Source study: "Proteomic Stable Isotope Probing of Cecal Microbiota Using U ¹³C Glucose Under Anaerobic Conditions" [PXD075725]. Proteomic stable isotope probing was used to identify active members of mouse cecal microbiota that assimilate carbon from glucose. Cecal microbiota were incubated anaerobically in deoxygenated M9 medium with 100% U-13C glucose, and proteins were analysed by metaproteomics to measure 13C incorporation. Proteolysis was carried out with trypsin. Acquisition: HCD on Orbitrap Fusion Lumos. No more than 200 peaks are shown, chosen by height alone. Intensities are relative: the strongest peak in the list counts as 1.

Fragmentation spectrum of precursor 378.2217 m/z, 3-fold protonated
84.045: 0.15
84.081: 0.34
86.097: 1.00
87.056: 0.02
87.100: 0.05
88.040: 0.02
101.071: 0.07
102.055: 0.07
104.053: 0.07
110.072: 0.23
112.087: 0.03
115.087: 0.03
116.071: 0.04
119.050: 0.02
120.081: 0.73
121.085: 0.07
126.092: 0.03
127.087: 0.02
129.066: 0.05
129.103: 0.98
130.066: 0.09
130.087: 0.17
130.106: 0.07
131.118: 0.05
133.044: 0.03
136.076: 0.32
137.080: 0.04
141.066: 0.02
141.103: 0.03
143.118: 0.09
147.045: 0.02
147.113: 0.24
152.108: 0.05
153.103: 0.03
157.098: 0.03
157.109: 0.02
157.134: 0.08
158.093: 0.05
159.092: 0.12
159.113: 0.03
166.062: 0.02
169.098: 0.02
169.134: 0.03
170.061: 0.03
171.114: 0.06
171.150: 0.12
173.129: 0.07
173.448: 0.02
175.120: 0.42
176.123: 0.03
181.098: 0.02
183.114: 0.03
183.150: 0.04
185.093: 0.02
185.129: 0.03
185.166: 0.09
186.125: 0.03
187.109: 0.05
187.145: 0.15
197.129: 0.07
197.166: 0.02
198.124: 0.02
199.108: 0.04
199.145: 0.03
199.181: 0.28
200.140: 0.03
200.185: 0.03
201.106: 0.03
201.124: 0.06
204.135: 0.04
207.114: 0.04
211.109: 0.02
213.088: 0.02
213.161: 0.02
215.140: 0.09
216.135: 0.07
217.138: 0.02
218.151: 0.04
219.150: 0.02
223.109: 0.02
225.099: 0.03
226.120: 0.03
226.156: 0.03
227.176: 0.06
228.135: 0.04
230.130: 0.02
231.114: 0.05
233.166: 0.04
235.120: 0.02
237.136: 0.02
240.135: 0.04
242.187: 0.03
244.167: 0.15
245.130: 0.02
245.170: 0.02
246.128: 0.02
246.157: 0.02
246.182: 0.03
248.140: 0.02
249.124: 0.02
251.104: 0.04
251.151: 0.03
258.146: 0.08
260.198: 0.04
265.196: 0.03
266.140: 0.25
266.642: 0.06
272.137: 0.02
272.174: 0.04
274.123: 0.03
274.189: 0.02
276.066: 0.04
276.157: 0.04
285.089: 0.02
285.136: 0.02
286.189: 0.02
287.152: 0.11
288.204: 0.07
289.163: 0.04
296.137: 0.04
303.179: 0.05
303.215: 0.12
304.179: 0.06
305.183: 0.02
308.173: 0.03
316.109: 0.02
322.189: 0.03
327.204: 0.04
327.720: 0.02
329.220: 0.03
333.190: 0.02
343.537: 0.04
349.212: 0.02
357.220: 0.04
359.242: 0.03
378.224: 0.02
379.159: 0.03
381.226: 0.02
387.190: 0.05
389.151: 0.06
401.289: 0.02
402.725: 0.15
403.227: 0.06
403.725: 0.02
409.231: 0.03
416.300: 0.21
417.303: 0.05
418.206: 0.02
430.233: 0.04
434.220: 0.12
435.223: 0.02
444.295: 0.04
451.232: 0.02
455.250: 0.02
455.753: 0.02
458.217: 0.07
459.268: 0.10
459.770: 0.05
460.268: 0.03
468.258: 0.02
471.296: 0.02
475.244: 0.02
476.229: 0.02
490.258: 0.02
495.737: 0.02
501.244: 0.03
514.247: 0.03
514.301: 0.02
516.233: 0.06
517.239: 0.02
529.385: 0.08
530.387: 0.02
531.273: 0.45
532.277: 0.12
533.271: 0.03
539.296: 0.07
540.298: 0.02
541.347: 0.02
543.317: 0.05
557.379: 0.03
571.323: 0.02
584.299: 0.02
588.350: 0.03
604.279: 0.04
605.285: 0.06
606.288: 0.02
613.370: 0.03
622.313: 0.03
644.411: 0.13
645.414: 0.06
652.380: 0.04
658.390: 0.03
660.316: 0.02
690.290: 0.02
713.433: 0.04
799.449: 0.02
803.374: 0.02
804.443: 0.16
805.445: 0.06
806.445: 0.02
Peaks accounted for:
ion	m/z
y1 +R	175.120
y2 +K	303.215
y3 +L	416.300
y4 +I	529.385
y4 2+	265.196
y5 +D	644.411
y6 +C(cam)	804.443
y6 2+	402.725
y7 2+ +I	459.268
y8 3+ +K	349.212
b2 +SK	216.135
b3 +I	329.220
b4 2+ +C(cam)	245.130
b5 +D	604.279
y1-H2O	157.109
y1-NH3	158.093
y2-NH3	286.189
y3-NH3 2+	200.140
b2-H2O	198.124
b2-NH3	199.108
p 3+	378.224
internal IC(cam)D	389.151
immonium K-NH3	84.081
immonium L/I	86.097
immonium D	88.040
immonium R-NH3	112.087
immonium C(cam)	133.044
immonium L/I M+1	87.100
y1 M+1	176.123
b2 M+1	217.138
y6 2+ M+1	403.227
y6 2+ M+2	403.725
y3 M+1	417.303
y7 2+ M+1	459.770
y7 2+ M+2	460.268
y4 M+1	530.387
y5 M+1	645.414
y6 M+1	805.445
y6 M+2	806.445
Best match: SKIC(cam)DILKR
Posterior probability: 99%
Lower-ranked matches: none
PTMs: carbamidomethylation on C4
Molecular formula: C48H89N15O14S
Mass error: -0.1 ppm
Share of listed intensity explained: 28%
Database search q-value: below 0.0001
Measured neutral mass: 1131.643 Da